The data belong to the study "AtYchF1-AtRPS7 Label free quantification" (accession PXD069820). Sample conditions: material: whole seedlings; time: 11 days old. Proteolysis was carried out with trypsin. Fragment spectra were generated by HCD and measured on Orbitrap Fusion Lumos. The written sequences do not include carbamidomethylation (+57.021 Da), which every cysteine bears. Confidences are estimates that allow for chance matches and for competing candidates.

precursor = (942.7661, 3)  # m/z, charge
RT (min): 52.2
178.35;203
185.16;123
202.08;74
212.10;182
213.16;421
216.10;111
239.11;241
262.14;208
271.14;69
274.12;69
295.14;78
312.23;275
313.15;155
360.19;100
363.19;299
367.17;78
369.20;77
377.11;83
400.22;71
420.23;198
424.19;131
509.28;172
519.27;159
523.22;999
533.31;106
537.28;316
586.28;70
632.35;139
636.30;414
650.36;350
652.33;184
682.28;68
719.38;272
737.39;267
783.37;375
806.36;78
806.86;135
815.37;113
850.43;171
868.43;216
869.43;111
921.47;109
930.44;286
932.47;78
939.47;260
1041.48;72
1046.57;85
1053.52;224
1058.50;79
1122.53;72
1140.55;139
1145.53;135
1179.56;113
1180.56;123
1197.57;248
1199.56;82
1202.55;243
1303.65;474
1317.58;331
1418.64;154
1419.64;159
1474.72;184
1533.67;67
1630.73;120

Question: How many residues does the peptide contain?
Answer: Number of residues: 27.

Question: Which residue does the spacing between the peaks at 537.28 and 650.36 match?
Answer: The observed gap, 113.08, agrees with the residue mass of leucine or isoleucine (L/I), 113.08.

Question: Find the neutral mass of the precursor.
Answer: From (m/z − 1.00728) × 3 we get 2825.276 Da.

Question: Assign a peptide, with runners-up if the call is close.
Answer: HTGAGILSMANSGPNTN(+0.98)GSQFFICTDK
Est. probability: 99%

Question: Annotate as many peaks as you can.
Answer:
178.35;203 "?"
185.16;123 "?"
202.08;74 "internal-NS"
212.10;182 "internal-PN"
213.16;421 "?"
216.10;111 "internal-NT"
239.11;241 "b2+"
262.14;208 "y2+"
271.14;69 "?"
274.12;69 "internal-IC"
295.14;78 "internal-FF"
312.23;275 "?"
313.15;155 "internal-PNT"
360.19;100 "b8-H2O++"
363.19;299 "y3+"
367.17;78 "b4+"
369.20;77 "b8++"
377.11;83 "internal-CTD"
400.22;71 "?"
420.23;198 "?"
424.19;131 "b5+"
509.28;172 "a6+"
519.27;159 "b6-H2O+"
523.22;999 "y4+"
533.31;106 "?"
537.28;316 "b6+"
586.28;70 "?"
632.35;139 "b7-H2O+"
636.30;414 "y5+"
650.36;350 "b7+"
652.33;184 "?"
682.28;68 "?"
719.38;272 "b8-H2O+"
737.39;267 "b8+"
783.37;375 "y6+"
806.36;78 "y14-H2O++"
806.86;135 "y14-NH3++"
815.37;113 "y14++"
850.43;171 "b9-H2O+"
868.43;216 "b9+"
869.43;111 "?"
921.47;109 "b10-H2O+"
930.44;286 "y7+"
932.47;78 "?"
939.47;260 "b10+"
1041.48;72 "y8-NH3+"
1046.57;85 "?"
1053.52;224 "b11+"
1058.50;79 "y8+"
1122.53;72 "b12-H2O+"
1140.55;139 "b12+"
1145.53;135 "y9+"
1179.56;113 "b13-H2O+"
1180.56;123 "b13-H2O+ 13C"
1197.57;248 "b13+"
1199.56;82 "?"
1202.55;243 "y10+"
1303.65;474 "?"
1317.58;331 "y11+"
1418.64;154 "y12+"
1419.64;159 "y12+ 13C"
1474.72;184 "?"
1533.67;67 "?"
1630.73;120 "?"

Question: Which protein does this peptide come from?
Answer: Peptidyl-prolyl cis-trans isomerase CYP18-4 (CYP18-4, Q42406), residues 99 to 125.

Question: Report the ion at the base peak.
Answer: The ion y4+ gives the peak at m/z 523.22; it corresponds to the last 4 residues (CTDK), charge 1+.